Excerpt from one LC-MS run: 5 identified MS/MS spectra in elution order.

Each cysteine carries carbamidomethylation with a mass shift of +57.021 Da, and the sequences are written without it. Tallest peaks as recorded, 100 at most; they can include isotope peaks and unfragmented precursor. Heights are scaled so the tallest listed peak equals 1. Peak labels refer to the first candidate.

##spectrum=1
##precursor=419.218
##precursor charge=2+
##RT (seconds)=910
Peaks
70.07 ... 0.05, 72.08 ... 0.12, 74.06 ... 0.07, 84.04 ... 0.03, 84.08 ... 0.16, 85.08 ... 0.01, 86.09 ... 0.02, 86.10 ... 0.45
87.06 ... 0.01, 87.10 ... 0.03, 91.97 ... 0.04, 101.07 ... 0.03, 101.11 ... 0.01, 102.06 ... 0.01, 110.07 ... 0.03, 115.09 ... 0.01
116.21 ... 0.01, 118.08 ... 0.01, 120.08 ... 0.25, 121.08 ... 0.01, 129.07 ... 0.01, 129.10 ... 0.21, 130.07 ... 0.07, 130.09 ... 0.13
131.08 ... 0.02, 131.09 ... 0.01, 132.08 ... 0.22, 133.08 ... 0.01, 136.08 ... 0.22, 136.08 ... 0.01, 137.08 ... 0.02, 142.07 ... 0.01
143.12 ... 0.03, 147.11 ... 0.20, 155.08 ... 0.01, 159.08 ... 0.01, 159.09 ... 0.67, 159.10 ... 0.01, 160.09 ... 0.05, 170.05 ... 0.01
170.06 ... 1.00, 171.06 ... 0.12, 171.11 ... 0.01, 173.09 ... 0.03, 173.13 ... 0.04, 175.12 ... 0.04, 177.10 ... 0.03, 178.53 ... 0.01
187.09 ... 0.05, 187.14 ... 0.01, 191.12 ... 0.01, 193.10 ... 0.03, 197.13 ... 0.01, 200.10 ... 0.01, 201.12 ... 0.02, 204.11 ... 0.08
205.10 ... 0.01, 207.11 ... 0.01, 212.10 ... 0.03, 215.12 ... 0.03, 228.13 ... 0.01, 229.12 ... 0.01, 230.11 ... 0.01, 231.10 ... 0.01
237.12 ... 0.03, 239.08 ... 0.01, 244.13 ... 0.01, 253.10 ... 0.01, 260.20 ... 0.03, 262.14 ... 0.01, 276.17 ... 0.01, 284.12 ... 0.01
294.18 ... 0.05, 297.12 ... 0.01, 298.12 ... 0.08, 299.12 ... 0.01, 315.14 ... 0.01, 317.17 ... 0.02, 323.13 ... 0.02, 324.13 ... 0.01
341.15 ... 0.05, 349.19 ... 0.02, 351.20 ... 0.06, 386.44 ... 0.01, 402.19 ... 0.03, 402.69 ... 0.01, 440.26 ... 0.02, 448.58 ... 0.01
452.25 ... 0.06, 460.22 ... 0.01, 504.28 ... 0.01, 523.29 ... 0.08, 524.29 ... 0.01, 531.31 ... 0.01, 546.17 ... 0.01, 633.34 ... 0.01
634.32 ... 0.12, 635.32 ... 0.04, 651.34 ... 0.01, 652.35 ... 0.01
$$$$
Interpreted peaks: 147.11 [y(1) +K], 294.18 [y(2) +F], 351.20 [y(3) +G], 452.25 [y(4) +T], 523.29 [y(5) +A], 651.34 [y(6) +Q], 315.14 [b(2) +WQ], 129.10 [y(1)-H2O], 130.09 [y(1)-NH3], 276.17 [y(2)-H2O], 633.34 [y(6)-H2O], 634.32 [y(6)-NH3], 317.17 [y(6)-H2O++], 298.12 [b(2)-NH3], 212.10 [ATG-H2O internal], 230.11 [ATG internal], 74.06 [imm(T)], 84.04 [imm(Q-NH3)], 84.08 [imm(K-NH3)], 101.07 [imm(Q)], 101.11 [imm(K)], 120.08 [imm(F)], 159.09 [imm(W)], 85.08 [imm(K-NH3) iso1], 121.08 [imm(F) iso1], 131.09 [y(1)-NH3 iso1], 160.09 [imm(W) iso1], 299.12 [b(2)-NH3 iso1], 524.29 [y(5) iso1], 635.32 [y(6)-NH3 iso1]
Proposed peptide: WQATGFK
Conf.: very high

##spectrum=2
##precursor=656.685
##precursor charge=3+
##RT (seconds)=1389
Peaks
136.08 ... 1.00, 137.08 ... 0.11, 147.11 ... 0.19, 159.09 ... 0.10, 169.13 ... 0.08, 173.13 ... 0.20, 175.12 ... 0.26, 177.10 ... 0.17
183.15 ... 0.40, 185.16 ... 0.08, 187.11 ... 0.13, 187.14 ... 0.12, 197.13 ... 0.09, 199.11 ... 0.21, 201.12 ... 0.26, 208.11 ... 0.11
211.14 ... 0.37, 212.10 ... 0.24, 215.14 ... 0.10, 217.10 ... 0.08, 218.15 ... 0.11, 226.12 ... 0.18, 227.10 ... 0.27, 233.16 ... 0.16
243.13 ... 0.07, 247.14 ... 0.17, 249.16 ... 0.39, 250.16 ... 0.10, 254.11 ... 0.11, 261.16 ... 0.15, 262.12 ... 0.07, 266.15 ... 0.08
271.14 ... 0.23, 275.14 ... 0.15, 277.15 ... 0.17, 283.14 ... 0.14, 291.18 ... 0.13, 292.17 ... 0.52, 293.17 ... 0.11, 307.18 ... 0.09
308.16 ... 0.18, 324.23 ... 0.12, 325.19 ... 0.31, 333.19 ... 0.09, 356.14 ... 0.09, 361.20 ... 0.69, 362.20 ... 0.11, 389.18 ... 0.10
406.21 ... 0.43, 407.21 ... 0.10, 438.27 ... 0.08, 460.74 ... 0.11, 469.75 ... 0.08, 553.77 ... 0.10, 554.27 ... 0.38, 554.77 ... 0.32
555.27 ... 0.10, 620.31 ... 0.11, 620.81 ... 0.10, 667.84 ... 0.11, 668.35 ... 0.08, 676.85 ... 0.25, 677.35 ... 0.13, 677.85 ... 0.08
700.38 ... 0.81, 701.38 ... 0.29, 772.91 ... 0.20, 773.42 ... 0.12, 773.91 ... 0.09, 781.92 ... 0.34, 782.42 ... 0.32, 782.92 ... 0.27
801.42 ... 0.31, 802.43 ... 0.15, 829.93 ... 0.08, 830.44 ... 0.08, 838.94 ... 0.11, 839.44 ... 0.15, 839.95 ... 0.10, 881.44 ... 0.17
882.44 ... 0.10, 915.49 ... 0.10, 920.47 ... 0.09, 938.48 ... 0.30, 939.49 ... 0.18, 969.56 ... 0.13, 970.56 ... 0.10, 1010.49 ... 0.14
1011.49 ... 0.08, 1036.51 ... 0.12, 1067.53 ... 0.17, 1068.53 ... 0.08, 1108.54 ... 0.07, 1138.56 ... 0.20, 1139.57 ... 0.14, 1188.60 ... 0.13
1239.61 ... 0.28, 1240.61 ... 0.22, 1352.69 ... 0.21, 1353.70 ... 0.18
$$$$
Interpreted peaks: 175.12 [y(1) +R], 361.20 [y(2) +W], 700.38 [y(5) +PLE], 801.42 [y(6) +T], 938.48 [y(7) +H], 469.75 [y(7)++], 1067.53 [y(8) +E], 1138.56 [y(9) +A], 1239.61 [y(10) +T], 620.31 [y(10)++], 1352.69 [y(11) +L], 676.85 [y(11)++], 781.92 [y(13)++ +PI], 838.94 [y(14)++ +N], 292.17 [b(2) +YK], 406.21 [b(3) +N], 920.47 [y(7)-H2O], 460.74 [y(7)-H2O++], 667.84 [y(11)-H2O++], 772.91 [y(13)-H2O++], 829.93 [y(14)-H2O++], 275.14 [b(2)-NH3], 389.18 [b(3)-NH3], 183.15 [PI-CO internal], 187.14 [LT-CO internal], 197.13 [LT-H2O internal], 199.11 [TP internal], 211.14 [PI internal], 212.10 [NP internal], 215.14 [LT internal], 243.13 [LE internal], 324.23 [PIL internal], 325.19 [NPI internal], 438.27 [NPIL internal], 136.08 [imm(Y)], 159.09 [imm(W)], 137.08 [imm(Y) iso1], 293.17 [b(2) iso1], 362.20 [y(2) iso1], 407.21 [b(3) iso1], 620.81 [y(10)++ iso1], 668.35 [y(11)-H2O++ iso1], 677.35 [y(11)++ iso1], 677.85 [y(11)++ iso2], 701.38 [y(5) iso1], 773.42 [y(13)-H2O++ iso1], 773.91 [y(13)-H2O++ iso2], 782.42 [y(13)++ iso1], 782.92 [y(13)++ iso2], 802.43 [y(6) iso1], 830.44 [y(14)-H2O++ iso1], 839.44 [y(14)++ iso1], 839.95 [y(14)++ iso2], 939.49 [y(7) iso1], 1068.53 [y(8) iso1], 1139.57 [y(9) iso1], 1240.61 [y(10) iso1], 1353.70 [y(11) iso1]
Proposed peptide: YKNPILTAEHTPLEWR
Conf.: very high

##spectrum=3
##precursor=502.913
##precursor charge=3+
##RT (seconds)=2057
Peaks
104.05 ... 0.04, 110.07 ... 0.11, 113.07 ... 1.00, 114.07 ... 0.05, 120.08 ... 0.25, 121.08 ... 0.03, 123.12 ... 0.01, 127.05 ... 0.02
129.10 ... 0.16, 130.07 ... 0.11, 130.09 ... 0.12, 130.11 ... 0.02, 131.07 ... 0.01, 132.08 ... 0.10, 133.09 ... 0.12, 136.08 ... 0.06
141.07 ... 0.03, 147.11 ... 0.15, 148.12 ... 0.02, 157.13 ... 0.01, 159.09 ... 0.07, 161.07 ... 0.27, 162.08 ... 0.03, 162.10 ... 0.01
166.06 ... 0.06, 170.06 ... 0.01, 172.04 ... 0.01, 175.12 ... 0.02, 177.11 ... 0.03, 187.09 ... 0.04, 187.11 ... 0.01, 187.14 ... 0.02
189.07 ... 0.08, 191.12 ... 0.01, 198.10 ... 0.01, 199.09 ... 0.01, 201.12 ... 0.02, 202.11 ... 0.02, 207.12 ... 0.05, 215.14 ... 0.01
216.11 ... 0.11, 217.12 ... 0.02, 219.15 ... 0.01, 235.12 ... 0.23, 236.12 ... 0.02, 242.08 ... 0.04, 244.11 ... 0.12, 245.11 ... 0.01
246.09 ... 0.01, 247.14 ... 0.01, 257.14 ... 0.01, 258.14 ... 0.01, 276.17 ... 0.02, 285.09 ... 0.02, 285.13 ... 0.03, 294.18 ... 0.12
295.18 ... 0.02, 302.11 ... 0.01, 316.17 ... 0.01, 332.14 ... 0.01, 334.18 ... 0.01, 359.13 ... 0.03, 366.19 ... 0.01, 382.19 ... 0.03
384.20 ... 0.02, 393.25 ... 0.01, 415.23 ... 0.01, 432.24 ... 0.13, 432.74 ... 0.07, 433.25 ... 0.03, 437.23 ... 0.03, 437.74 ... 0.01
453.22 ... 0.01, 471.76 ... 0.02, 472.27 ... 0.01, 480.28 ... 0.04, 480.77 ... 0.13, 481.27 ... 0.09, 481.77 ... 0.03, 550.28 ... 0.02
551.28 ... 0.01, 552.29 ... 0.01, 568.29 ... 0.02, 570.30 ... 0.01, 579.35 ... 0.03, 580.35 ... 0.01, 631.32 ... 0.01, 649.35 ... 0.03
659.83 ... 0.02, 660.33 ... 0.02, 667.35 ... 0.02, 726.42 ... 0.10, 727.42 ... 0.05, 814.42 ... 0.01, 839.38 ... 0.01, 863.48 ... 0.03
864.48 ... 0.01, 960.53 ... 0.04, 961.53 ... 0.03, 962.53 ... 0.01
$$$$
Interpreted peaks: 147.11 [y(1) +K], 294.18 [y(2) +F], 393.25 [y(3) +V], 480.28 [y(4) +S], 579.35 [y(5) +V], 726.42 [y(6) +F], 863.48 [y(7) +H], 432.24 [y(7)++], 960.53 [y(8) +P], 480.77 [y(8)++], 631.32 [y(10)++ +WD], 659.83 [y(11)++ +G], 189.07 [b(2) +GM], 246.09 [b(3) +G], 129.10 [y(1)-H2O], 130.09 [y(1)-NH3], 276.17 [y(2)-H2O], 471.76 [y(8)-H2O++], 161.07 [a(2)], 316.17 [FVS-H2O internal], 334.18 [FVS internal], 359.13 [GWD internal], 382.19 [PHF internal], 384.20 [HFV internal], 433.25 [FVSV internal], 568.29 [PHFVS internal], 667.35 [PHFVSV internal], 104.05 [imm(M)], 110.07 [imm(H)], 120.08 [imm(F)], 159.09 [imm(W)], 121.08 [imm(F) iso1], 130.11 [y(1)-H2O iso1], 148.12 [y(1) iso1], 162.08 [a(2) iso1], 295.18 [y(2) iso1], 432.74 [y(7)++ iso1], 472.27 [y(8)-H2O++ iso1], 481.27 [y(8)++ iso1], 481.77 [y(8)++ iso2], 580.35 [y(5) iso1], 660.33 [y(11)++ iso1], 727.42 [y(6) iso1], 864.48 [y(7) iso1], 961.53 [y(8) iso1], 962.53 [y(8) iso2]
Proposed peptide: GMGWDPHFVSVFK
Conf.: very high

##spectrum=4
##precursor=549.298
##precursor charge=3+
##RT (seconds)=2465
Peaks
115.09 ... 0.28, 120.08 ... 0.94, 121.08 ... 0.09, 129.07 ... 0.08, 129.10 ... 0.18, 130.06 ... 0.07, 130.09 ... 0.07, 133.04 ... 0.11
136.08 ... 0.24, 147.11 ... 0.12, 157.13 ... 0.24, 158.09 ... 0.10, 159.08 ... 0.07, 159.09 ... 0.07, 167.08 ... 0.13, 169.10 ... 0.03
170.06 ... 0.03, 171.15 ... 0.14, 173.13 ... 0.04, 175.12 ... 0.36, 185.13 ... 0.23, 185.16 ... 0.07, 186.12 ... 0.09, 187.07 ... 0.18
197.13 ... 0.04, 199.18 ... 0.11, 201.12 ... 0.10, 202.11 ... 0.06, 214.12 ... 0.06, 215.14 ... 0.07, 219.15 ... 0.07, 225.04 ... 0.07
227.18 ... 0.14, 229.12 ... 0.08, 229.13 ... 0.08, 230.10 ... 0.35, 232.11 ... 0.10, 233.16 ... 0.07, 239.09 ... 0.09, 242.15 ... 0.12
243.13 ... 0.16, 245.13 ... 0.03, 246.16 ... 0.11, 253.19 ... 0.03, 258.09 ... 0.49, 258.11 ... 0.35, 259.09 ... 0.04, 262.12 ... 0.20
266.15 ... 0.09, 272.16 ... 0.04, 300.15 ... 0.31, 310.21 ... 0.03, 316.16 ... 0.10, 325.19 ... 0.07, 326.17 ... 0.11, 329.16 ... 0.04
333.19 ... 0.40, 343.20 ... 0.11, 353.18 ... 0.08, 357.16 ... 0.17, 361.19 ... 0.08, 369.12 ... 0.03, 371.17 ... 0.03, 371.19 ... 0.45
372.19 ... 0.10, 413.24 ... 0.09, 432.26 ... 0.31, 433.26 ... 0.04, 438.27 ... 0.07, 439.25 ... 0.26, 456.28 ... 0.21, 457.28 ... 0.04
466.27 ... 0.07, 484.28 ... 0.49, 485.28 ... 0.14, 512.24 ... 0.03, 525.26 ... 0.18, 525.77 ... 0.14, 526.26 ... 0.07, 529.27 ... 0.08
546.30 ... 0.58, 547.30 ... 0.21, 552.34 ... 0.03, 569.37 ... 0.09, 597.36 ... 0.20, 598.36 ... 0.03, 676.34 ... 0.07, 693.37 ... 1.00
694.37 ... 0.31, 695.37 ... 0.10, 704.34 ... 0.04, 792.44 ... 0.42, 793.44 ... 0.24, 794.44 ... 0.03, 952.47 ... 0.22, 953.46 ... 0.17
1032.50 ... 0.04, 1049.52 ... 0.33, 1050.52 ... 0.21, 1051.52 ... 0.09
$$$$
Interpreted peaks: 175.12 [y(1) +R], 246.16 [y(2) +A], 333.19 [y(3) +S], 432.26 [y(4) +V], 546.30 [y(5) +N], 693.37 [y(6) +F], 792.44 [y(7) +V], 952.47 [y(8) +C], 1049.52 [y(9) +P], 525.26 [y(9)++], 185.13 [b(2) +IA], 242.15 [b(3) +G], 371.19 [b(4) +E], 484.28 [b(5) +L], 597.36 [b(6) +L], 158.09 [y(1)-NH3], 229.13 [y(2)-NH3], 316.16 [y(3)-NH3], 529.27 [y(5)-NH3], 676.34 [y(6)-NH3], 1032.50 [y(9)-NH3], 353.18 [b(4)-H2O], 466.27 [b(5)-H2O], 157.13 [a(2)], 343.20 [a(4)], 456.28 [a(5)], 569.37 [a(6)], 129.07 [AG internal], 159.08 [SA internal], 186.12 [NV-CO internal], 187.07 [GE internal], 199.18 [LL-CO internal], 214.12 [NV internal], 215.14 [EL-CO internal], 227.18 [LL internal], 230.10 [PC-CO internal], 243.13 [EL internal], 258.09 [PC internal], 258.11 [AGE internal], 262.12 [FN internal], 300.15 [GEL internal], 357.16 [PCV internal], 361.19 [VFN internal], 371.17 [LPC internal], 413.24 [GELL internal], 120.08 [imm(F)], 133.04 [imm(C(cam))], 121.08 [imm(F) iso1], 259.09 [PC internal iso1], 372.19 [b(4) iso1], 433.26 [y(4) iso1], 457.28 [a(5) iso1], 485.28 [b(5) iso1], 525.77 [y(9)++ iso1], 526.26 [y(9)++ iso2], 547.30 [y(5) iso1], 598.36 [b(6) iso1], 694.37 [y(6) iso1], 695.37 [y(6) iso2], 793.44 [y(7) iso1], 794.44 [y(7) iso2], 953.46 [y(8) iso1], 1050.52 [y(9) iso1], 1051.52 [y(9) iso2]
Proposed peptide: IAGELLPCVFNVSAR
Conf.: very high

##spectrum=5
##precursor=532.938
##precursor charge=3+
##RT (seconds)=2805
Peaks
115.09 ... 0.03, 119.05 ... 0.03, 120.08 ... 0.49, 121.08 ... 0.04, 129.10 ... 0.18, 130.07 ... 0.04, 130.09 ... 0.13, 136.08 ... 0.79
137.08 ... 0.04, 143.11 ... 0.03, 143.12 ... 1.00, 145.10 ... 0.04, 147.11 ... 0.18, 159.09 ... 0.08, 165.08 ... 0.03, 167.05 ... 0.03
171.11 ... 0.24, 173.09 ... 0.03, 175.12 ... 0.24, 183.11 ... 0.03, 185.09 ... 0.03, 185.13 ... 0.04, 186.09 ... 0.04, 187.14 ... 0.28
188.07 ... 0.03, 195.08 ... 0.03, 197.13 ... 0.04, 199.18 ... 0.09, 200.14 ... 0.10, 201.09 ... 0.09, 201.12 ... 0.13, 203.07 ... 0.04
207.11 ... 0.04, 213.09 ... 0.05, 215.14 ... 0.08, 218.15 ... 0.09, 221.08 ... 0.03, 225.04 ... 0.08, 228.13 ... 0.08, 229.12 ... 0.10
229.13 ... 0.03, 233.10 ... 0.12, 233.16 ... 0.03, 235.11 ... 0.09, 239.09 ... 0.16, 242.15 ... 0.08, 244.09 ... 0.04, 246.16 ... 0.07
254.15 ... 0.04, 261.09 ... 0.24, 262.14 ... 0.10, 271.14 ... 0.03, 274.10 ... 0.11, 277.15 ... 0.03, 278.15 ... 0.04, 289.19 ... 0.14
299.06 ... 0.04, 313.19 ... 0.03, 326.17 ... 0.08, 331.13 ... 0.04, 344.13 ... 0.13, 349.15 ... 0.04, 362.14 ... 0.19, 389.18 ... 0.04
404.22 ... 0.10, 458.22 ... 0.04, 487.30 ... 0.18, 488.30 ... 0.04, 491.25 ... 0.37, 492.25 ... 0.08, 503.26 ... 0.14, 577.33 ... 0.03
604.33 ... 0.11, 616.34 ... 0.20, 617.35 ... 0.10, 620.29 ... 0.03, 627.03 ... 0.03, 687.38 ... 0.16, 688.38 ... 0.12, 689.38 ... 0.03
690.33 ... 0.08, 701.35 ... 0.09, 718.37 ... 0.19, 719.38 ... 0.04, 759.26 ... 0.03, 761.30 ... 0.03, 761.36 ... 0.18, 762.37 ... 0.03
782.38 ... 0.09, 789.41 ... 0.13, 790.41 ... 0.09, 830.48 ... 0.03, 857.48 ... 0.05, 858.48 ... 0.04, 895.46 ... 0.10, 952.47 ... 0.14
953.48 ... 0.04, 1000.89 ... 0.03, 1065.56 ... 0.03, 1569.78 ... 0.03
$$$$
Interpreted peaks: 147.11 [y(1) +K], 218.15 [y(2) +A], 289.19 [y(3) +A], 145.10 [y(3)++], 404.22 [y(4) +D], 491.25 [y(5) +S], 604.33 [y(6) +I], 718.37 [y(7) +N], 789.41 [y(8) +A], 952.47 [y(9) +Y], 1065.56 [y(10) +I], 171.11 [b(2) +GI], 129.10 [y(1)-H2O], 130.09 [y(1)-NH3], 200.14 [y(2)-H2O], 201.12 [y(2)-NH3], 701.35 [y(7)-NH3], 143.12 [a(2)], 274.10 [SDA internal], 344.13 [MET-H2O internal], 349.15 [YAN internal], 362.14 [MET internal], 136.08 [imm(Y)], 137.08 [imm(Y) iso1], 492.25 [y(5) iso1], 719.38 [y(7) iso1], 790.41 [y(8) iso1], 953.48 [y(9) iso1]
Proposed peptide: GIMETIYANISDAAK
Conf.: very high

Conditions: The proteins were cleaved with trypsin. For these measurements the instrument was Q Exactive and fragmentation was done by HCD.